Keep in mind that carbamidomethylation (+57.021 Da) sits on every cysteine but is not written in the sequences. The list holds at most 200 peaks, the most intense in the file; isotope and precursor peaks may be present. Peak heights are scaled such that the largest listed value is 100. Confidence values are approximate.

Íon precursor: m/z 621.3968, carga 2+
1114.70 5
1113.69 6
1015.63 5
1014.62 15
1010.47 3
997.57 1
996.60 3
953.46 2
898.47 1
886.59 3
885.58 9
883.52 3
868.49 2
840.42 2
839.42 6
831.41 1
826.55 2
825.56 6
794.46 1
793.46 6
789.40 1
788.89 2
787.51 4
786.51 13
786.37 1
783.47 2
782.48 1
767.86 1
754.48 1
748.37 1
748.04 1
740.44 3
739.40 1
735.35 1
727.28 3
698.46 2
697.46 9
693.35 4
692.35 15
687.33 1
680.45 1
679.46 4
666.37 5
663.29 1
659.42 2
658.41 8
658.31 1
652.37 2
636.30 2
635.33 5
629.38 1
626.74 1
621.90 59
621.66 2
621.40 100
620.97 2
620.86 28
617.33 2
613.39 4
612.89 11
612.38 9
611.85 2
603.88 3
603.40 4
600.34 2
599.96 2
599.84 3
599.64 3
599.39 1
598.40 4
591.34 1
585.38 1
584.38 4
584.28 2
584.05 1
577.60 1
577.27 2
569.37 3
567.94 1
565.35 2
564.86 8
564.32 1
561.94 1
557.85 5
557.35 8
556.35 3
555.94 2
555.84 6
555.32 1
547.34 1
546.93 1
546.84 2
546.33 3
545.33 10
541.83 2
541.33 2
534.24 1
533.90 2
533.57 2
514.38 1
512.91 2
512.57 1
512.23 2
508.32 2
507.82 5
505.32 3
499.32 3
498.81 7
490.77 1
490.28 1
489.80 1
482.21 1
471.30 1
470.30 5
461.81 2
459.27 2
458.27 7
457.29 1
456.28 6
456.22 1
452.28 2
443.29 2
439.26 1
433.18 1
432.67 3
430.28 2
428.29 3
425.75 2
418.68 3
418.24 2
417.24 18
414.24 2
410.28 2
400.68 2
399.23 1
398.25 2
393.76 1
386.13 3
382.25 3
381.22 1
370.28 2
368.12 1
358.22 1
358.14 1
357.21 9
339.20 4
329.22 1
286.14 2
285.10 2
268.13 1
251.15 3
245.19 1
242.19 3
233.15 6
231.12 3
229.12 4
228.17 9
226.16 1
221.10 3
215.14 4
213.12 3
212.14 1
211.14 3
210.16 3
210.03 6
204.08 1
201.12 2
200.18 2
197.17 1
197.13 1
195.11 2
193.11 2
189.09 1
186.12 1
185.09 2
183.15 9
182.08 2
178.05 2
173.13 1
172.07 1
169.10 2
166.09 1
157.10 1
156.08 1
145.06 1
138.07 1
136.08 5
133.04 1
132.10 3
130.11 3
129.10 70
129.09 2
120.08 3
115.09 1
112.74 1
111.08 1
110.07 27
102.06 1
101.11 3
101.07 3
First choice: KVEVKIKPSTL
Match probability: 99%
Modified residues: none; Formula: C57H104N14O16; Error: +2.9 ppm; Intensity explained: 31%; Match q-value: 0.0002; Protein: CB1 cannabinoid receptor-interacting protein 1 (CNRIP1, Q96F85); Location: 47-57; Organism: Homo sapiens; Order not fixed by the main ion series: none
Fragment ions:
- y1+, 132.10
- y2+, 233.15
- y4+, 417.24
- y5+, 545.33
- y6+, 658.41
- y7+, 786.51
- y7++, 393.76
- y8+, 885.58
- y8++, 443.29
- y9+, 1014.62
- y9++, 507.82
- y10+, 1113.69
- y10++, 557.35
- b2+, 228.17
- b3+, 357.21
- b4+, 456.28
- b5+, 584.38
- b6+, 697.46
- b7+, 825.56
- b8++, 461.81
- b9++, 505.32
- b10++, 555.84
- y2-H2O+, 215.14
- y4-H2O+, 399.23
- y9-H2O+, 996.60
- y9-H2O++, 498.81
- b2-H2O+, 210.16
- b2-NH3+, 211.14
- b3-H2O+, 339.20
- b4-NH3+, 439.26
- a1+, 101.11
- a2+, 200.18
- a3+, 329.22
- a4+, 428.29
- precursor-NH3++, 612.89
- int. PST-H2O, 268.13
- int. PST, 286.14
- int. KIK, 370.28
- int. EVKI, 470.30
- imm. E, 102.06
- b3+ 13C, 358.22
- y4+ 13C, 418.24
- b4+ 13C, 457.29
- int. EVKI 13C, 471.30
- y9-H2O++ 13C, 499.32
- y9++ 13C, 508.32
- y5+ 13C, 546.33
- y5+ 13C2, 547.34
- b10++ 13C, 556.35
- y10++ 13C, 557.85
- b5+ 13C, 585.38
- precursor-NH3++ 13C, 613.39
- y6+ 13C, 659.42
- b6+ 13C, 698.46
- y7+ 13C, 787.51
- b7+ 13C, 826.55
- y8+ 13C, 886.59
- y9+ 13C, 1015.63
- y10+ 13C, 1114.70

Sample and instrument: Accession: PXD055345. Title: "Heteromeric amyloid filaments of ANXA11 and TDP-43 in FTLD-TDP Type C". Taxon: Homo sapiens. The sample: material: prefrontal cortex, sarkosyl-insoluble filament extract; clinical group: FTLD-TDP type C; extract: sarkosyl-insoluble, chymotrypsin digest; fraction: 3. Proteins were proteolysed with chymotrypsin. Note that the data were acquired on Q Exactive Plus with HCD fragmentation.